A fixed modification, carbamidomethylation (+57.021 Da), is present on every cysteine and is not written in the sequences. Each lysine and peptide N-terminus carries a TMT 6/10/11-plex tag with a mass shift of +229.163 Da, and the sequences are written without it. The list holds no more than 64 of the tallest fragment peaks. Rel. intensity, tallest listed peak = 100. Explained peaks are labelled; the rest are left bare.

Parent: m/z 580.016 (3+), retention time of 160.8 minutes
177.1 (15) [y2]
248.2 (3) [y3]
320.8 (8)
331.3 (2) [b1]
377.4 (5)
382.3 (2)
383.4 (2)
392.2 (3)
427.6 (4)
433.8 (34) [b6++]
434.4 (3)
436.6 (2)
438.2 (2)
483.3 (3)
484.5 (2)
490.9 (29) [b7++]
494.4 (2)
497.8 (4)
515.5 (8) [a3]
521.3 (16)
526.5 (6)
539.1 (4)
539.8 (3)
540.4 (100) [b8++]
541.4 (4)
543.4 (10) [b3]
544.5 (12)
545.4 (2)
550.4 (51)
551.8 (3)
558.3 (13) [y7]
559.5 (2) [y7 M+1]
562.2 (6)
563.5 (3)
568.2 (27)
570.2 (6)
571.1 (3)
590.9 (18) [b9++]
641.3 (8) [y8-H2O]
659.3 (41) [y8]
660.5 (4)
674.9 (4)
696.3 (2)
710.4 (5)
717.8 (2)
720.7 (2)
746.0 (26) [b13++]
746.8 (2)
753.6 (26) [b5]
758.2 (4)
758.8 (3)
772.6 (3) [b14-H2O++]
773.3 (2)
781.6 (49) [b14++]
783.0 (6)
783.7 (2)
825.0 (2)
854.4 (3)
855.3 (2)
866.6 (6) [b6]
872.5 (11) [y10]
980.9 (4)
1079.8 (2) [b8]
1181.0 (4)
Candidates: {"TVLPLLNVTPAAAASA": 0.99}
Modified residues: only the fixed ones
Formula: C76[13C]4H137N18[15N]O23
Theoretical neutral mass: 1737.0239 Da
Residues the ladder does not order: V2-L3, P4-L5, P10-A13, S15-A16

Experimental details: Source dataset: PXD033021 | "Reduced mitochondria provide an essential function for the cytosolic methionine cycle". organism=Paratrimastix pyriformis. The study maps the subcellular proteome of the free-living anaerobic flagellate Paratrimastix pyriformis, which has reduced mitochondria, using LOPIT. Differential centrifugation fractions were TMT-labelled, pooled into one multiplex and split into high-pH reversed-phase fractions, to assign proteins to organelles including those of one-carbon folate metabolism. Sample conditions: material: cells; tmt channels: differential centrifugation subcellular fractions (LOPIT). The protease here was trypsin. Instrument: Orbitrap Fusion; fragmentation: CID. MS2 resolution: low (0.5 m/z tolerance).